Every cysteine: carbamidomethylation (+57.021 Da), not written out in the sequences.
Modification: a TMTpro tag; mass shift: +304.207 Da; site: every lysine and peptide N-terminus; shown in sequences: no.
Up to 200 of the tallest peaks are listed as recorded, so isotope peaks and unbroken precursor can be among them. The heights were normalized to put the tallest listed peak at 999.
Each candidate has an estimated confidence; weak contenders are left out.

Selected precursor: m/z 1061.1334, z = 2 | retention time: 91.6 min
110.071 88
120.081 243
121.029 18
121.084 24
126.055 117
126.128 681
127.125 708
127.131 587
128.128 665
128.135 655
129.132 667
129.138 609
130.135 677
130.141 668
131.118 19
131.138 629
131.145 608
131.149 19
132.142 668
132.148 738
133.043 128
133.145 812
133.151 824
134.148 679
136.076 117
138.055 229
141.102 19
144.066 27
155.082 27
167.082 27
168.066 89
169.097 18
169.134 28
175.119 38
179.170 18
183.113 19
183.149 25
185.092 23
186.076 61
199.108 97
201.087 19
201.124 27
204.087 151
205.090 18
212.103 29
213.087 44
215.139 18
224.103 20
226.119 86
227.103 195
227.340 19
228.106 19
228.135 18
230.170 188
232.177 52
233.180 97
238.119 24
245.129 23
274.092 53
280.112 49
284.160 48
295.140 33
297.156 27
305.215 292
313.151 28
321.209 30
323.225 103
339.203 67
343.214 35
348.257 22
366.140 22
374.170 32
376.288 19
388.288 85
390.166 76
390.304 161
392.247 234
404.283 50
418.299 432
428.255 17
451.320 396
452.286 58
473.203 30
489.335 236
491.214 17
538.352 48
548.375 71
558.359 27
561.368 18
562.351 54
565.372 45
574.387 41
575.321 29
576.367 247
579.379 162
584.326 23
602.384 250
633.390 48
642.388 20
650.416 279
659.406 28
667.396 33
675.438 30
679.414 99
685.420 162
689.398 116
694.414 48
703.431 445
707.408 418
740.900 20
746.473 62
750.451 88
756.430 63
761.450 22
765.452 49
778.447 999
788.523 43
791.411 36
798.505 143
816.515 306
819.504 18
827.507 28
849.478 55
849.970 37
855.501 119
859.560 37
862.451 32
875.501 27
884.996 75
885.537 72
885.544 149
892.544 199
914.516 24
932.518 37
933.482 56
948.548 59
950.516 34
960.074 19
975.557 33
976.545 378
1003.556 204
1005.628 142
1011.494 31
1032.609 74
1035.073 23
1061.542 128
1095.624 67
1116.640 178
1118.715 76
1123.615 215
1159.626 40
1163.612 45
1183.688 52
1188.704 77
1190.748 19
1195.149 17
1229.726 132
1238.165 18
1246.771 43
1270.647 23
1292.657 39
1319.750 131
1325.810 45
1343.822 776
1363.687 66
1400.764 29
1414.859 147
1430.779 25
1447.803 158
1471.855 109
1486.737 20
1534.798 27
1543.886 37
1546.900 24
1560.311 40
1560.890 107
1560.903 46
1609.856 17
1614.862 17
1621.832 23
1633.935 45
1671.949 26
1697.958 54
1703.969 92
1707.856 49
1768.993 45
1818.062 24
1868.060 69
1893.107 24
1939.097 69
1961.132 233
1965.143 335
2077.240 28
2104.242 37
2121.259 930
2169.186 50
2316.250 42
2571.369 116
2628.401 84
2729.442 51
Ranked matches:
1) IASMAPGALLLEAQK (prob. 99%)
Modified residues: only the fixed ones; Molecular formula: C83[13C]14H167N19[15N]4O26S; Mass error: -0.1 ppm; Share of listed intensity explained: 66%; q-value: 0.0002; Protein match: Vacuolar protein sorting-associated protein 16 homolog (Vps16, A6HQ90); Organism: Rattus norvegicus; Measured neutral mass: 2120.252 Da; Stretches of unproven order: L11-E12
Assignments:
reporter	126.128
reporter	127.125
reporter	127.131
reporter	128.128
reporter	128.135
reporter	129.132
reporter	129.138
reporter	130.135
reporter	130.141
reporter	131.138
reporter	131.145
reporter	131.149
reporter	132.142
reporter	132.148
reporter	133.145
reporter	133.151
reporter	134.148
APG internal	226.119
APGA internal	297.156
intact tag	305.215
PGAL internal	339.203
a1+	390.304
b1+	418.299
y1+	451.320
PGALL internal	452.286
b2+	489.335
a3+	548.375
b3-H2O+	558.359
y2-H2O+	561.368
y2-NH3+	562.351
PGALLL internal	565.372
b3+	576.367
y2+	579.379
y3-NH3+	633.390
y3+	650.416
a4+	679.414
b4-H2O+	689.398
b4+	707.408
a5+	750.451
y4-H2O+	761.450
b5+	778.447
b6+	875.501
y5+	892.544
b7-H2O+	914.516
b7+	932.518
a8+	975.557
b8+	1003.556
y6+	1005.628
b9+	1116.640
y7+	1118.715
b10+	1229.726
y9+	1246.771
y10-H2O+	1325.810
y10+	1343.822
y11+	1414.859
b12+	1471.855
y14+	1703.969
prec+	2121.259

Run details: The sample analysed here came from Rattus norvegicus. Sample details: material: hippocampus; time: young adult (8 weeks old at start); tmt mix: ethanol gavage and water gavage rats; fraction: 16. The protein sample was treated with trypsin for digestion. Spectra were acquired on Q Exactive HF.